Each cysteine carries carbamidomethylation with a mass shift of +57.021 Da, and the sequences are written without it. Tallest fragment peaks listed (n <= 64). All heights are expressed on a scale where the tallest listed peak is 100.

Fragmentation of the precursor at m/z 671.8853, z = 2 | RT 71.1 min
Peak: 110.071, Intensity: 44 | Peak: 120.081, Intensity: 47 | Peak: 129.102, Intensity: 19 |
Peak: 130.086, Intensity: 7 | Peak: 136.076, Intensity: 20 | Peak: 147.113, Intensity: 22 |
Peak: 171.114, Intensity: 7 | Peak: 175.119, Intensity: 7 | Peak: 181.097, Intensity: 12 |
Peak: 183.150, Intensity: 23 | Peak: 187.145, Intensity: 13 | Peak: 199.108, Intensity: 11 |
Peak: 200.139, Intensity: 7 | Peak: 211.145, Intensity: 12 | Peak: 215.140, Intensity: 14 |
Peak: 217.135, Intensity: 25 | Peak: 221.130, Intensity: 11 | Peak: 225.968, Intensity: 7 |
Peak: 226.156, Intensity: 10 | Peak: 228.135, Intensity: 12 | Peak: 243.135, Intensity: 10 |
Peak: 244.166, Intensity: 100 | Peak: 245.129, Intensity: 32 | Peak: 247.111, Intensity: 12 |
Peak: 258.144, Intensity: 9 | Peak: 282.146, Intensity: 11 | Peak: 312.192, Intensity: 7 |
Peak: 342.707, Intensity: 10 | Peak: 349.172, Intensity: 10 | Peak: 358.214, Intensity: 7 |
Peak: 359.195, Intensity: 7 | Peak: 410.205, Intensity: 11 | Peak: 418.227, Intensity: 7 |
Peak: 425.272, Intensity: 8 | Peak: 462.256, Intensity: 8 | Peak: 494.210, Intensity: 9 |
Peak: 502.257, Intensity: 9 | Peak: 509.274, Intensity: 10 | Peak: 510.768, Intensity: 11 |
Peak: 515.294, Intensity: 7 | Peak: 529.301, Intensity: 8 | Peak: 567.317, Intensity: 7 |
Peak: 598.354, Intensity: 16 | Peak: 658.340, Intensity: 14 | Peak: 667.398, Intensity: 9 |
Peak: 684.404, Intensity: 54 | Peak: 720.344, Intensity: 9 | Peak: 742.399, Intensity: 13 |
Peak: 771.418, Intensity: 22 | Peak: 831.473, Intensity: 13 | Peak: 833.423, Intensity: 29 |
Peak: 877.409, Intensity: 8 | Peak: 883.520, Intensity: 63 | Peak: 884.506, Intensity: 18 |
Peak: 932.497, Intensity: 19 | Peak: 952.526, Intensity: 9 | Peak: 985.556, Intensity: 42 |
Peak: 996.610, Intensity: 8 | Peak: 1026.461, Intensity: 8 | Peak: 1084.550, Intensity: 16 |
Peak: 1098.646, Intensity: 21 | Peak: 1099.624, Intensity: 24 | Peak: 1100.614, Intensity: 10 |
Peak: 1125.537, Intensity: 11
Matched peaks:
imm. F: 120.081
y1-H2O+: 129.102
y1-NH3+: 130.086
y1+: 147.113
a2+: 217.135
y2-H2O+: 226.156
y2+: 244.166
b2+: 245.129
internal-PIT: 312.192
b3+: 358.214
y3+: 359.195
y5+: 529.301
y11++: 598.354
y6+: 658.340
y7+: 771.418
y8+: 884.506
y9+: 985.556
y10+: 1098.646
b10+: 1099.624
Likeliest peptide: FPITLLEGIDPK, high
Mods: none
Formula: C64H103N13O18
Monoisotopic mass: 1341.7544 Da
Cleavages seen: 10 of 11
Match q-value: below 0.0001

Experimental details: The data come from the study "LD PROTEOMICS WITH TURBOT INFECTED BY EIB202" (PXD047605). The sample under study is from Scophthalmus maximus. Sample details: material: liver lipid droplets; time: 48 hours post-injection; treatment: PBS injection (control). The protease used was trypsin. Instrument = Q Exactive HF; fragmentation = HCD.